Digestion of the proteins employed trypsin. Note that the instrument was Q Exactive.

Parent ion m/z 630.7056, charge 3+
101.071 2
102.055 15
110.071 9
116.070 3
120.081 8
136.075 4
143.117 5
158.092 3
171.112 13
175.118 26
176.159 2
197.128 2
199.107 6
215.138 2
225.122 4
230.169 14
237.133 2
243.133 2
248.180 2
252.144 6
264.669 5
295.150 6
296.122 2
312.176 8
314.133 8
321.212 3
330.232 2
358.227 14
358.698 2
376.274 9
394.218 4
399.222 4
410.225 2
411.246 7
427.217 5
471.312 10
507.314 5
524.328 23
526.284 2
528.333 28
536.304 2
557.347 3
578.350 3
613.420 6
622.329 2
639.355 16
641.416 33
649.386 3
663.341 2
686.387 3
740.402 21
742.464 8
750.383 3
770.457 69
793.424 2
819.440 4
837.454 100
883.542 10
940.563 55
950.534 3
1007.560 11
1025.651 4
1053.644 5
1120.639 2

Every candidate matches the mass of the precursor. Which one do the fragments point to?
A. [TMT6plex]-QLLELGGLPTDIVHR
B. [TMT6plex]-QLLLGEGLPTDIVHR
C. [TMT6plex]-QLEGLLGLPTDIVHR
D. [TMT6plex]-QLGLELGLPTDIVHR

The answer is D, [TMT6plex]-QLGLELGLPTDIVHR. Matches among the b and y ions: 14 for A, 14 for B, 16 for C and 18 for D.

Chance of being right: 0.99
Identified fragments: 101.071 -> Q immonium, 102.055 -> E immonium, 110.071 -> H immonium, 143.117 -> int(LG-CO), 158.092 -> y1-NH3, 171.112 -> int(LG), 175.118 -> y1, 199.107 -> int(PT), 215.138 -> int(LE-CO), 225.122 -> int(LE-H2O), 230.169 -> intact tag, 237.133 -> int(VH), 243.133 -> int(LE), 295.150 -> y2-NH3, 296.122 -> int(PTD-H2O), 312.176 -> y2, 314.133 -> int(PTD), 330.232 -> a1, 358.227 -> b1, 394.218 -> y3-NH3, 410.225 -> y7-H2O++, 411.246 -> y3, 427.217 -> int(LPTD), 471.312 -> b2, 524.328 -> y4, 526.284 -> int(PTDIV), 528.333 -> b3, 613.420 -> a4, 622.329 -> y5-NH3, 639.355 -> y5, 641.416 -> b4, 663.341 -> int(PTDIVH), 740.402 -> y6, 742.464 -> a5, 770.457 -> b5, 819.440 -> y7-H2O, 837.454 -> y7, 883.542 -> b6, 940.563 -> b7, 950.534 -> y8, 1007.560 -> y9, 1025.651 -> a8, 1053.644 -> b8, 1120.639 -> y10